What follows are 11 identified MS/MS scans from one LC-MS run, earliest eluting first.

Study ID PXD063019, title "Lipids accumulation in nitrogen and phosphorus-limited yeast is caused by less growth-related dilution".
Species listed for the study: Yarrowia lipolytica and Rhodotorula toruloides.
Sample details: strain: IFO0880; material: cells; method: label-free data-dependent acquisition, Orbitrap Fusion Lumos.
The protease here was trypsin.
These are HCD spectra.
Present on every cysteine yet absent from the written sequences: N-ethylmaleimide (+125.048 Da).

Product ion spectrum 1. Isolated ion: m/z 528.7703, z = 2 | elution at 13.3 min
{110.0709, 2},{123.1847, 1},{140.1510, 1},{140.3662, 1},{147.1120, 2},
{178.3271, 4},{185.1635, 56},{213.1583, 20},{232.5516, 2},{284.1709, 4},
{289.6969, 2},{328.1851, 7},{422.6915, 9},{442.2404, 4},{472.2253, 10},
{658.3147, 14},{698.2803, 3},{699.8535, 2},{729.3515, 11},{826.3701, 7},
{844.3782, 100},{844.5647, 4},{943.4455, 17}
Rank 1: IVDASESAHK
How sure: 0.99
Chemical formula: C44H73N13O17
Backbone bonds with an ion: 7 of 9
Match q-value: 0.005
Explained peaks: y8 = 844.3782, a2 = 185.1635, b2 = 213.1583, y9 = 943.4455, y6 = 658.3147, y7 = 729.3515, y9++ = 472.2253, y8++ = 422.6915, y8-H2O = 826.3701, b3 = 328.1851, y4 = 442.2404, y2 = 284.1709, y1 = 147.1120, immonium H = 110.0709

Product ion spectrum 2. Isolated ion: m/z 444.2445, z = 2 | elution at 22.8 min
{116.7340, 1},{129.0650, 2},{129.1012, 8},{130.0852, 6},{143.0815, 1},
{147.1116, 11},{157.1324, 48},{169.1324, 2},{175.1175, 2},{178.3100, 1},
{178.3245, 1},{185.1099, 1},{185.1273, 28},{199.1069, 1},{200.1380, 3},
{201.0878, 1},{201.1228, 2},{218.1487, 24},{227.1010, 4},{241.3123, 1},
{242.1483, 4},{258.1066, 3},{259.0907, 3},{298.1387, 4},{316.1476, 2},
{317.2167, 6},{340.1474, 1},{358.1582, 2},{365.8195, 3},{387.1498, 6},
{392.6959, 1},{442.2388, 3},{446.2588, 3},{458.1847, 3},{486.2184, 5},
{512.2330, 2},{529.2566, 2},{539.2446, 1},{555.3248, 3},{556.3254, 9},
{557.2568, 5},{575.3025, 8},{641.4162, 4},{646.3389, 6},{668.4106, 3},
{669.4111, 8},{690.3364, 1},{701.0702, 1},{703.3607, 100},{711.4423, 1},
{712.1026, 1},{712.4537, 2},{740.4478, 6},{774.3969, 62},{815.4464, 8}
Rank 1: LAGAEEVAK
How sure: 0.99
Chemical formula: C38H66N10O14
Backbone bonds with an ion: 8 of 8
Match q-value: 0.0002
Explained peaks: y7 = 703.3607, y8 = 774.3969, a2 = 157.1324, b2 = 185.1273, y2 = 218.1487, y1 = 147.1116, y1-H2O = 129.1012, y5 = 575.3025, y3 = 317.2167, y1-NH3 = 130.0852, int GAEE = 387.1498, y6 = 646.3389, b3 = 242.1483, y4 = 446.2588, int GAE = 258.1066, y2-H2O = 200.1380, int EE = 259.0907, y2-NH3 = 201.1228, int AG = 129.0650, int EEV = 358.1582, int EEV-H2O = 340.1474, int AE = 201.0878

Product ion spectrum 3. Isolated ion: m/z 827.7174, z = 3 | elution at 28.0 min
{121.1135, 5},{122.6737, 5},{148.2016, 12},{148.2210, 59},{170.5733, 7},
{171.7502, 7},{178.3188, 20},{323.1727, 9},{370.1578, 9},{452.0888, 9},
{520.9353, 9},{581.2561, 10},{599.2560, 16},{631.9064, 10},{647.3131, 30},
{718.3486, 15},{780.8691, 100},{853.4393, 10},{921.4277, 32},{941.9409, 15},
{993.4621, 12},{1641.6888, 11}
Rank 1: THMQTPPQPPSSAQSSTAPGSSGSR
How sure: 0.90
Chemical formula: C100H161N33O39S
Backbone bonds with an ion: 6 of 24
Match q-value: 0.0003
Species: Rhodotorula toruloides
Explained peaks: y17++ = 780.8691, b8 = 921.4277, y7 = 647.3131, b5 = 599.2560, y8 = 718.3486, y11 = 993.4621, b5-H2O = 581.2561, int PPQ = 323.1727, b3 = 370.1578

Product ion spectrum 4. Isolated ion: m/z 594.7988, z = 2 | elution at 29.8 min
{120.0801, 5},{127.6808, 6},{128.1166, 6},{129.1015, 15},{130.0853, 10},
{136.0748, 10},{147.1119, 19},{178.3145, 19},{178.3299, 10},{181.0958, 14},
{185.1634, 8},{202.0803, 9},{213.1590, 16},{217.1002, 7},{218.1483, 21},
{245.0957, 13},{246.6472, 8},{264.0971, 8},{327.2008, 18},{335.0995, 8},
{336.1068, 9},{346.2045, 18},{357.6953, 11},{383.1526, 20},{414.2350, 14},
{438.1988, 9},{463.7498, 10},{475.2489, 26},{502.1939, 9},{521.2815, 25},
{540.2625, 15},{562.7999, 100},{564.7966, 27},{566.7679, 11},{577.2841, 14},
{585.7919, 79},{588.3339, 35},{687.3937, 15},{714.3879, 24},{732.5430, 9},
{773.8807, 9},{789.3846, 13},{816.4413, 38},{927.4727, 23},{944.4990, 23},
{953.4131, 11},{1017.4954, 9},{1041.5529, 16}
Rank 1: M[+15.9949]PQEVLEQAK
How sure: 0.99
Chemical formula: C50H85N13O18S
Backbone bonds with an ion: 9 of 9
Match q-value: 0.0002
Species: Rhodotorula toruloides
Explained peaks: precursor-CH4SO++ = 562.7999, precursor-H2O++ = 585.7919, y7 = 816.4413, y5 = 588.3339, y4 = 475.2489, y9++ = 521.2815, y8-NH3 = 927.4727, y8 = 944.4990, y2 = 218.1483, y1 = 147.1119, y3 = 346.2045, int VL = 213.1590, y9 = 1041.5529, y6 = 687.3937, y1-H2O = 129.1015, b2-CH4SO = 181.0958, b2 = 245.0957, y1-NH3 = 130.0853, y8-H2O++ = 463.7498, b4-CH4SO = 438.1988, b4 = 502.1939, int VL-CO = 185.1634, a2 = 217.1002

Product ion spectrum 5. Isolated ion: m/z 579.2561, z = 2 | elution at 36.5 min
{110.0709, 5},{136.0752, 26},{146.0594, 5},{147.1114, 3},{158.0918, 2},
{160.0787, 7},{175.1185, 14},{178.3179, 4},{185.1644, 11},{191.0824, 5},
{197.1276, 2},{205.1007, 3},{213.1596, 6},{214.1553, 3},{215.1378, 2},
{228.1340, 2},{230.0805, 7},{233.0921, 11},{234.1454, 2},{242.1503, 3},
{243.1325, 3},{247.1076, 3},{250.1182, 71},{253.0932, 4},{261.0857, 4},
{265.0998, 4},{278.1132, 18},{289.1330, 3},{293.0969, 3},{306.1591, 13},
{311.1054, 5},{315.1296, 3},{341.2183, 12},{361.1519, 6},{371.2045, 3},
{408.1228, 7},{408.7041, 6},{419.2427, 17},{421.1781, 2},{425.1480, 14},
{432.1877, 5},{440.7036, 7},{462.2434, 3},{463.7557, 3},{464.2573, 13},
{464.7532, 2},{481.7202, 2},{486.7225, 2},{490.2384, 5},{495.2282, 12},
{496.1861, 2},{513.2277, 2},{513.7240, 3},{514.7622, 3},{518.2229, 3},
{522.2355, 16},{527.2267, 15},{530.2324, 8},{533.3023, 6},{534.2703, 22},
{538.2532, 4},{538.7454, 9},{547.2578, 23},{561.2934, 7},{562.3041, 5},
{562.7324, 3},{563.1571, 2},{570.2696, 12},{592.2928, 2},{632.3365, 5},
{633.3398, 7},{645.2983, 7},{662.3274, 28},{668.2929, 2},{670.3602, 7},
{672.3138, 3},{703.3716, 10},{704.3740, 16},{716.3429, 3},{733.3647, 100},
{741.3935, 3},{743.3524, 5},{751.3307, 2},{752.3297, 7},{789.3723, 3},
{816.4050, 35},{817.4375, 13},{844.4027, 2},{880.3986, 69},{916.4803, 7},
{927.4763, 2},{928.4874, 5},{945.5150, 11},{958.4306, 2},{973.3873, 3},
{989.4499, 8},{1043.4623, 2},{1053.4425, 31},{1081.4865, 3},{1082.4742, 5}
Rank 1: NYM[+15.9949]AQDIMR
How sure: 0.99
Chemical formula: C47H76N14O16S2
Backbone bonds with an ion: 8 of 8
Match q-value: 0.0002
Explained peaks: y6 = 733.3647, a2 = 250.1182, y7 = 880.3986, y7-CH4SO = 816.4050, y5 = 662.3274, immonium Y = 136.0752, precursor-CH4SO++ = 547.2578, y4 = 534.2703, b2 = 278.1132, y3 = 419.2427, y8++ = 522.2355, y1 = 175.1185, b3 = 425.1480, y2 = 306.1591, b3-NH3 = 408.1228, y7++ = 440.7036, y5-NH3 = 645.2983, y7-CH4SO++ = 408.7041, b3-CH4SO = 361.1519, y8-CH4SO++ = 490.2384, int YM[+15.9949] = 311.1054, y7-NH3++ = 432.1877, b2-NH3 = 261.0857, y6-NH3 = 716.3429, y8-NH3++ = 513.7240, y2-NH3 = 289.1330, int AQD = 315.1296, y1-NH3 = 158.0918, y8 = 1043.4623, b4 = 496.1861, y8-H2O++ = 513.2277

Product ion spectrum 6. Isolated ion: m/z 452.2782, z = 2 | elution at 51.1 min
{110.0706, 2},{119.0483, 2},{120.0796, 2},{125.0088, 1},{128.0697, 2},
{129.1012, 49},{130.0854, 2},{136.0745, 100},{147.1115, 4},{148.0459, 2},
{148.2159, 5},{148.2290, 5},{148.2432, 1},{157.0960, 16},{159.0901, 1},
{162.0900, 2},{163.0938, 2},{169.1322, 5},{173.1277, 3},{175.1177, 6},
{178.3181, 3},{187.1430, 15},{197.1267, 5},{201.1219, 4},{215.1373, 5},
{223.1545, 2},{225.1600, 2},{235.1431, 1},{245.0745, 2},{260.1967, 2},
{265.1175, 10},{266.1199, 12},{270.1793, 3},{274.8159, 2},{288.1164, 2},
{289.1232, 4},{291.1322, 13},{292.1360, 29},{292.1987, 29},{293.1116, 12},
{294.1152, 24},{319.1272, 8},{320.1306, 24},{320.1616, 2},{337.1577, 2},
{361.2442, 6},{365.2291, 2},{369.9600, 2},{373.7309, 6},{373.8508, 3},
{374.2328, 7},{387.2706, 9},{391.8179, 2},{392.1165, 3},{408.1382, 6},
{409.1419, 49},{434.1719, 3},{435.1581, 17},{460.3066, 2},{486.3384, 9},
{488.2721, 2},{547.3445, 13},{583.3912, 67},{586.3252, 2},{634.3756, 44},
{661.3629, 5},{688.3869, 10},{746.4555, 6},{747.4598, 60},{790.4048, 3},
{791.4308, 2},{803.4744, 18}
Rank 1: GVLSSVTLK
How sure: 0.99
Chemical formula: C40H74N10O13
Backbone bonds with an ion: 7 of 8
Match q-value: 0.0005
Explained peaks: y7 = 747.4598, a2 = 129.1012, y6 = 634.3756, b2 = 157.0960, y5 = 547.3445, y7++ = 374.2328, y3 = 361.2442, y1 = 147.1115, b3 = 270.1793, y2 = 260.1967, y1-NH3 = 130.0854, y4 = 460.3066, y7-H2O++ = 365.2291

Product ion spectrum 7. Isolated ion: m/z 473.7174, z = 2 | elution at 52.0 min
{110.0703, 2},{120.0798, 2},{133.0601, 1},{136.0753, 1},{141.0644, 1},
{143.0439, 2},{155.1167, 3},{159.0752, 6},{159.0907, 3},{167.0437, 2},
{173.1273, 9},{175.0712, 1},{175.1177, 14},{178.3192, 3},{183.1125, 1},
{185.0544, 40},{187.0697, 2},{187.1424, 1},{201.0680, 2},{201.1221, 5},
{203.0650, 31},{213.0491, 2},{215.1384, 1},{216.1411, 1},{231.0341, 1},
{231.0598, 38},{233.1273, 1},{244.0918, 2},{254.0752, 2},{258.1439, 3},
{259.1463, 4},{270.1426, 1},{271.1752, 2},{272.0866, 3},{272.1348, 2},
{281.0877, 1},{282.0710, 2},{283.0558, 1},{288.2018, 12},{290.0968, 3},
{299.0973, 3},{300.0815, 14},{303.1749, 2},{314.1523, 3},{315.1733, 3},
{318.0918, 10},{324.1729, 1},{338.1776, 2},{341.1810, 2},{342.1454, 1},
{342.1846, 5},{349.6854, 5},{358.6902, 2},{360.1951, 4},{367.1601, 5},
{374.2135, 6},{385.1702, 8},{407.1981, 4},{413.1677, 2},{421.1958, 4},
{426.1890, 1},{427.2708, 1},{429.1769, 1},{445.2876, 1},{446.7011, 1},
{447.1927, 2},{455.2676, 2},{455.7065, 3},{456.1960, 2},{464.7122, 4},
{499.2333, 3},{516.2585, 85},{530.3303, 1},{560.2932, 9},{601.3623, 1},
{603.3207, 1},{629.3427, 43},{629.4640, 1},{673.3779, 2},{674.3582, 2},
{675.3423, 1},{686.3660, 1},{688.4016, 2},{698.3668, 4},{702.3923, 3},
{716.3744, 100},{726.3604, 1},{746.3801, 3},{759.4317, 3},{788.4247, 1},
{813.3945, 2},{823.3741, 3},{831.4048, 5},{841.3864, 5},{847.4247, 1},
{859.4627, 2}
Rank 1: DDSLCIR
How sure: 0.99
Chemical formula: C38H63N11O15S
Backbone bonds with an ion: 6 of 6
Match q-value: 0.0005
Explained peaks: y5 = 716.3744, y3 = 516.2585, y4 = 629.3427, b2 = 231.0598, a2 = 203.0650, y1 = 175.1177, b3-H2O = 300.0815, y2 = 288.2018, b3 = 318.0918, int SL-CO = 173.1273, int SL = 201.1221, y5-H2O++ = 349.6854, y6 = 831.4048, precursor-H2O++ = 464.7122, y5-H2O = 698.3668, y6-H2O++ = 407.1981, y4++ = 315.1733, int LC-CO = 314.1523, a3 = 290.0968, y3-NH3 = 499.2333, b4-H2O = 413.1677, y6-H2O = 813.3945, y5++ = 358.6902, b2-H2O = 213.0491, y2-NH3 = 271.1752, int LC = 342.1454, int SLC = 429.1769, int SL-H2O = 183.1125
Likely co-fragmented peptide: APTHPELLWAQR (3+), giving b3 = 270.1426, y2 = 303.1749, y3 = 374.2135, y4 = 560.2932, y5 = 673.3779, b7 = 746.3801, b8 = 859.4627

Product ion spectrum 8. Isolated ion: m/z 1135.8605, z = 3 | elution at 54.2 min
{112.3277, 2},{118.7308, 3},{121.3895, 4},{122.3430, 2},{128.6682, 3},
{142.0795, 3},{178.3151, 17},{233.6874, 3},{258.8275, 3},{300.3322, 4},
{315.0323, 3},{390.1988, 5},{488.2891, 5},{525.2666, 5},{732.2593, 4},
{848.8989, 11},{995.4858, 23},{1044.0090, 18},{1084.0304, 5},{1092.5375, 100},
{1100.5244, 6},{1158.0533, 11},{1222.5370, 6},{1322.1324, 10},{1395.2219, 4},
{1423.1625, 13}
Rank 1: SVSSTVSDAEQMPPPPVPSHSSTPDAQLADDQK
How sure: 0.90
Chemical formula: C142H225N39O56S
Backbone bonds with an ion: 9 of 32
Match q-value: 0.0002
Species: Rhodotorula toruloides
Explained peaks: y21++ = 1092.5375, y19++ = 995.4858, y20++ = 1044.0090, y27++ = 1423.1625, y22++ = 1158.0533, y16++ = 848.8989, y25++ = 1322.1324, b12 = 1222.5370, y10 = 1100.5244, int PDAQL = 525.2666, y3 = 390.1988, y21-NH3++ = 1084.0304, int PPPPV = 488.2891

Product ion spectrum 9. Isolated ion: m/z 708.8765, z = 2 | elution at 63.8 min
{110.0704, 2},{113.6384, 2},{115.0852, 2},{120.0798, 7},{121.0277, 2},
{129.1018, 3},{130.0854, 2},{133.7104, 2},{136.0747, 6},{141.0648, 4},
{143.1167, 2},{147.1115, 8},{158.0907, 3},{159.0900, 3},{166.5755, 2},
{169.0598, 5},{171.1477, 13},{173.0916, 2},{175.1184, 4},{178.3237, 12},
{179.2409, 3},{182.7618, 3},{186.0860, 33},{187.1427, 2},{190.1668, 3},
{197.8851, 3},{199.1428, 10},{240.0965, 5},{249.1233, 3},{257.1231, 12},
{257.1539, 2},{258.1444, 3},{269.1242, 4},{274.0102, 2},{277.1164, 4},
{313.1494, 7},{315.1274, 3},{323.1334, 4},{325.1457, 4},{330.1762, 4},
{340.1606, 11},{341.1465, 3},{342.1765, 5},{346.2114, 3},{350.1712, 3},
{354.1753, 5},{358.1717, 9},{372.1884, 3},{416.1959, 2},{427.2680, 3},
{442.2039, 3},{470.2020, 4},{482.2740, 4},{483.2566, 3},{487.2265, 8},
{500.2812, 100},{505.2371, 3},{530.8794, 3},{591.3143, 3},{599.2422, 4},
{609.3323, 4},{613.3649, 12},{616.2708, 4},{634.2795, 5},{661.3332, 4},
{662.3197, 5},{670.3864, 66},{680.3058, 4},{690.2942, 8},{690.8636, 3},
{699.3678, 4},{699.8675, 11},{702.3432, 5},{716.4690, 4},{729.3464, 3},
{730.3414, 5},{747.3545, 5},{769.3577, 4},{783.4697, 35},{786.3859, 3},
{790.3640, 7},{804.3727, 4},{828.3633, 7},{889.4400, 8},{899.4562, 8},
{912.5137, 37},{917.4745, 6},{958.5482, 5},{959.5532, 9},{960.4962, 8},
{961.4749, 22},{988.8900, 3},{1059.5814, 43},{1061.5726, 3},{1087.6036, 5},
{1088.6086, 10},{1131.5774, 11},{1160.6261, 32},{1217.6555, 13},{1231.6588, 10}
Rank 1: ANATFELGLPGAQK
How sure: 0.99
Chemical formula: C63H101N17O20
Backbone bonds with an ion: 10 of 13
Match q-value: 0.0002
Explained peaks: y5 = 500.2812, y7 = 670.3864, y10 = 1059.5814, y9 = 912.5137, y8 = 783.4697, b2 = 186.0860, y11 = 1160.6261, b3 = 257.1231, y6 = 613.3649, precursor-H2O++ = 699.8675, b4-H2O = 340.1606, y12 = 1231.6588, b4 = 358.1717, b9-H2O = 899.4562, b5-H2O = 487.2265, y1 = 147.1115, immonium F = 120.0798, b9 = 917.4745, b3-NH3 = 240.0965, int PGAQ = 354.1753, b6 = 634.2795, b7-NH3 = 730.3414, b7 = 747.3545, b2-NH3 = 169.0598, b6-H2O = 616.2708, b8 = 804.3727, a4 = 330.1762, int FE = 277.1164, b8-H2O = 786.3859, b7-H2O = 729.3464, a2 = 158.0907, int TF = 249.1233, y1-H2O = 129.1018, y2-NH3 = 258.1444, y3 = 346.2114, b5 = 505.2371, b4-NH3 = 341.1465, y5-NH3 = 483.2566, int AT = 173.0916, y1-NH3 = 130.0854

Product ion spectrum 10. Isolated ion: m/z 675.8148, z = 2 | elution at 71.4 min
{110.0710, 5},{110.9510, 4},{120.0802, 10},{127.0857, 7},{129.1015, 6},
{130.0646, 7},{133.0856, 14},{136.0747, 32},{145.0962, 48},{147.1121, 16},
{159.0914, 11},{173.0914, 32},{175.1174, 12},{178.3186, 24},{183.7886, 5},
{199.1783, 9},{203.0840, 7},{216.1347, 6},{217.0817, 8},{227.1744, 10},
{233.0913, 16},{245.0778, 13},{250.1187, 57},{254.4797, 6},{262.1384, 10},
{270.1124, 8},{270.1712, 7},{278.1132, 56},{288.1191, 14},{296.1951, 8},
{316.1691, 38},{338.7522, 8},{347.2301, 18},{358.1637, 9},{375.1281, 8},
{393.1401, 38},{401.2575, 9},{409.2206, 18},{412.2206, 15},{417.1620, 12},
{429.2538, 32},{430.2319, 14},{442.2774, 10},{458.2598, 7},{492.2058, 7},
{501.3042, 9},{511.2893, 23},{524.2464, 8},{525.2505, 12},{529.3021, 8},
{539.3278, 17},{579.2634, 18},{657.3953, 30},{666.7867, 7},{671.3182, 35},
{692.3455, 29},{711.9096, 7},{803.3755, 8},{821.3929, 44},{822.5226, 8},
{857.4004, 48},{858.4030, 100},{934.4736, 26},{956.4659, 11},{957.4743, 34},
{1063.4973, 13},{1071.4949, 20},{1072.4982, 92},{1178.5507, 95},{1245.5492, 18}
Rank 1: TADELELWMDK
How sure: 0.99
Chemical formula: C59H91N13O21S
Backbone bonds with an ion: 8 of 10
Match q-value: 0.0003
Explained peaks: y9 = 1178.5507, a2 = 145.0962, y6 = 821.3929, b2 = 173.0914, y5 = 692.3455, y7 = 934.4736, b9-H2O = 1071.4949, y4 = 579.2634, y1 = 147.1121, b3 = 288.1191, y8 = 1063.4973, b4 = 417.1620, immonium W = 159.0914, y2 = 262.1384, int DEL = 358.1637, b3-H2O = 270.1124, y6-H2O = 803.3755, y1-H2O = 129.1015

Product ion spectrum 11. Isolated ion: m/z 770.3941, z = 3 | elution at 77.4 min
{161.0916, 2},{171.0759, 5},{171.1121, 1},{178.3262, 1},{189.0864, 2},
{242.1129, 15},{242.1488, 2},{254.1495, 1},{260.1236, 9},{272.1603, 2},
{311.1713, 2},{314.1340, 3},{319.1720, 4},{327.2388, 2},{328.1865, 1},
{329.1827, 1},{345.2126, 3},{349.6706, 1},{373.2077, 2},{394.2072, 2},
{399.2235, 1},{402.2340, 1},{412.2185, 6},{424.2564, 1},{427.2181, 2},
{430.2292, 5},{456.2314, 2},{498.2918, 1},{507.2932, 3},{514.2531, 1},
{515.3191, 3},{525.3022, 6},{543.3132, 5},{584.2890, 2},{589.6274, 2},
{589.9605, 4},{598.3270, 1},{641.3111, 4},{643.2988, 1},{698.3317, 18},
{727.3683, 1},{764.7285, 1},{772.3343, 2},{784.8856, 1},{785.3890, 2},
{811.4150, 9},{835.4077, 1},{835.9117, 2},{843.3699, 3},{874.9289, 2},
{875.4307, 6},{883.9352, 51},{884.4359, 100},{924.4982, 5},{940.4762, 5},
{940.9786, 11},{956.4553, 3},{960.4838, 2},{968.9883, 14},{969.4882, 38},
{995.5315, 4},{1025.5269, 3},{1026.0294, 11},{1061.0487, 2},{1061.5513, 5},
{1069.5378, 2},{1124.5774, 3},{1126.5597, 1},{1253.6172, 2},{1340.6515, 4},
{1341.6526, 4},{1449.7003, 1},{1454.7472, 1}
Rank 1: TSALGLPTDLSEEALLGGGAHGSR
How sure: 0.99
Chemical formula: C97H161N29O36
Backbone bonds with an ion: 19 of 23
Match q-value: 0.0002
Explained peaks: y18++ isotope = 884.4359, y18++ = 883.9352, y8 = 698.3317, b3-H2O = 242.1129, y20++ = 968.9883, y9 = 811.4150, b3 = 260.1236, b6-H2O = 525.3022, b5-H2O = 412.2185, b5 = 430.2292, b2-H2O = 171.0759, b6 = 543.3132, y19++ = 940.4762, y10 = 924.4982, y11 = 995.5315, y14 isotope = 1341.6526, y7 = 641.3111, y3 = 319.1720, y14 = 1340.6515, a6 = 515.3191, int PTD = 314.1340, y12 = 1124.5774, a4 = 345.2126, y21++ = 1025.5269, b2 = 189.0864, y18-H2O++ = 874.9289, int ALG = 242.1488, b4 = 373.2077, y13 = 1253.6172, y4 = 456.2314, y17++ isotope = 835.9117, y20-NH3++ = 960.4838, a2 = 161.0916, int LPTD = 427.2181, int SAL = 272.1603, y16++ isotope = 785.3890, y6 = 584.2890, y22++ = 1061.0487, y17++ = 835.4077, int SAL-H2O = 254.1495, int PTDLS = 514.2531, a5 = 402.2340, y15++ = 727.3683, int SALG = 329.1827, y16++ = 784.8856, y8++ = 349.6706, int LG = 171.1121